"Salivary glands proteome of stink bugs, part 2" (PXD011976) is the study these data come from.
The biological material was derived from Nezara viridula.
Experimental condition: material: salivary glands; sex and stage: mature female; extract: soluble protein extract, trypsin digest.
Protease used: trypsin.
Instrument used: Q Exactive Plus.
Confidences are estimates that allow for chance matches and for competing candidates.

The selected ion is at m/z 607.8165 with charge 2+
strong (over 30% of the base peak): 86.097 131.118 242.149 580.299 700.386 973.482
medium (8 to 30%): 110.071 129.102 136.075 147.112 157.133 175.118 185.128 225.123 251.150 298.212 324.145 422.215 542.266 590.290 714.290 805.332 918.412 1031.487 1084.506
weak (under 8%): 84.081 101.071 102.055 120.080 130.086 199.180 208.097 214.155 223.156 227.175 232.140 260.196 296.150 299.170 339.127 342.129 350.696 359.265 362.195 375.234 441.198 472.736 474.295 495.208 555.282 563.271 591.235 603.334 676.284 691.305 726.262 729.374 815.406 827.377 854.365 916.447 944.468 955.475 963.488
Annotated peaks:
84.081 → imm K-NH3
86.097 → imm L/I
101.071 → imm Q
102.055 → imm E
129.102 → y1-H2O
130.086 → y1-NH3
147.112 → y1
214.155 → a2
225.123 → b2-NH3
242.149 → b2
260.196 → y2
299.170 → b3
342.129 → int(DPE)
350.696 → y6++
359.265 → y3
441.198 → int(PEDV)
474.295 → y4
542.266 → y10-H2O++
603.334 → y5
700.386 → y6
815.406 → y7
955.475 → y9-H2O
973.482 → y9
1084.506 → y10-NH3
Peptide matches:
1. LQGTDPEDVIK, probability 0.99
PTMs: none | Calculated mass: 1213.6190 Da | Intensity explained: 53% | Bonds covered: 9 of 10 | Protein: EF-hand domain-containing protein (NEZAVI_LOCUS1667, A0A9P0H2R3) | Precursor neutral mass: 1213.618 Da | Residues whose order the peaks leave open: L1-Q2